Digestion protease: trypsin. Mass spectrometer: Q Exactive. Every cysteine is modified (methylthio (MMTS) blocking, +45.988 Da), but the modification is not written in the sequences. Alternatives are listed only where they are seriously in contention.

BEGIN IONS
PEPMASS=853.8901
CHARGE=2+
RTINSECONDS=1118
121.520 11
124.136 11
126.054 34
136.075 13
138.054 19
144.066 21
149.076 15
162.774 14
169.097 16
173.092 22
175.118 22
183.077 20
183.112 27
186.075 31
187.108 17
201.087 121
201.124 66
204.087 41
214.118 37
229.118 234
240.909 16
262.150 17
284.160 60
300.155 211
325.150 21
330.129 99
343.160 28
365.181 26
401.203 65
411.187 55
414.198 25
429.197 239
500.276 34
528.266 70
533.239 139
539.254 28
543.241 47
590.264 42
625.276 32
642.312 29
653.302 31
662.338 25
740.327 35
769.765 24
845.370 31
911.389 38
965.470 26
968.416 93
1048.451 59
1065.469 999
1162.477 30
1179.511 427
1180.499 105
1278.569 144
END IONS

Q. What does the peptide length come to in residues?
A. 16 residues long.

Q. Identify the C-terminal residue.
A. That is arginine (R).

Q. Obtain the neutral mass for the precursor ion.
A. 1705.766 Da, found by subtracting 1.00728 from the m/z and multiplying the difference by 2.

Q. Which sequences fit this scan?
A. VEAEVNPGGNSNYNSR (99%)

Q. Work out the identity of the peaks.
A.
136.075,Y immonium
173.092,EA-CO internal
175.118,y(1)
183.077,EA-H2O internal
201.087,EA internal
201.124,a(2)
214.118,VN internal
229.118,b(2)
262.150,y(2)
300.155,b(3)
325.150,EVN-H2O internal
330.129,EAE internal
343.160,EVN internal
401.203,a(4)
411.187,b(4)-H2O
414.198,AEVN internal
429.197,b(4)
528.266,b(5)
533.239,y(10)++
539.254,y(4)
590.264,y(11)++
625.276,b(6)-NH3
642.312,b(6)
653.302,y(5)
740.327,y(6)
845.370,parent-NH3++
911.389,y(8)
968.416,y(9)
1048.451,y(10)-NH3
1065.469,y(10)
1162.477,y(11)-NH3
1179.511,y(11)
1278.569,y(12)

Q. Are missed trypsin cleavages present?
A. None.